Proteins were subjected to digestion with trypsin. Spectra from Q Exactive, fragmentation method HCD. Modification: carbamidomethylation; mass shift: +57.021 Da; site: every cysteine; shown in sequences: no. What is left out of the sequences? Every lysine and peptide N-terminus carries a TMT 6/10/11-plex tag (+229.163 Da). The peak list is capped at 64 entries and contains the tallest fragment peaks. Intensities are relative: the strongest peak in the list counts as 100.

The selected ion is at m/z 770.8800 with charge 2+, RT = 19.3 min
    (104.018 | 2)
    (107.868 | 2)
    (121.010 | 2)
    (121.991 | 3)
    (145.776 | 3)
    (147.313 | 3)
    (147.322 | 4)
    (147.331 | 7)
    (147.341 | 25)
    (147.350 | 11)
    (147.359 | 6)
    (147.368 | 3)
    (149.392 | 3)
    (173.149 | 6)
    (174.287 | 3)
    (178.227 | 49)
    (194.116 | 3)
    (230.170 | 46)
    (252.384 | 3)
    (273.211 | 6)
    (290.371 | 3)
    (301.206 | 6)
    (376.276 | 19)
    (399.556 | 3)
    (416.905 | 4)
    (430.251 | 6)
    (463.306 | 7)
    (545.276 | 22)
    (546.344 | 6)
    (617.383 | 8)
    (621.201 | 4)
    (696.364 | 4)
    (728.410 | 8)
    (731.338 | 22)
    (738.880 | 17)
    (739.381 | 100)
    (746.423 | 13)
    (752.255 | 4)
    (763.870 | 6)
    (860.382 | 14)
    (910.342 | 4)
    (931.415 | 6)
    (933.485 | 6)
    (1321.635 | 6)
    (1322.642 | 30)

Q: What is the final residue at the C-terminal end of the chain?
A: The residue is lysine (K).

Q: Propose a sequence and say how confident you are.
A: AEDADEAM[Oxidation]SK
Probability correct: 0.99
Next best: none in contention

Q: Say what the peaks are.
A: {"intact tag": 230.170, "b3": 545.276, "b5": 731.338, "y1": 376.276, "p-CH4SO²⁺": 738.880, "b6": 860.382, "y5-CH4SO": 746.423, "y4-CH4SO": 617.383, "y2": 463.306, "b2": 430.251, "b1": 301.206, "b7": 931.415, "a1": 273.211, "y3-CH4SO": 546.344}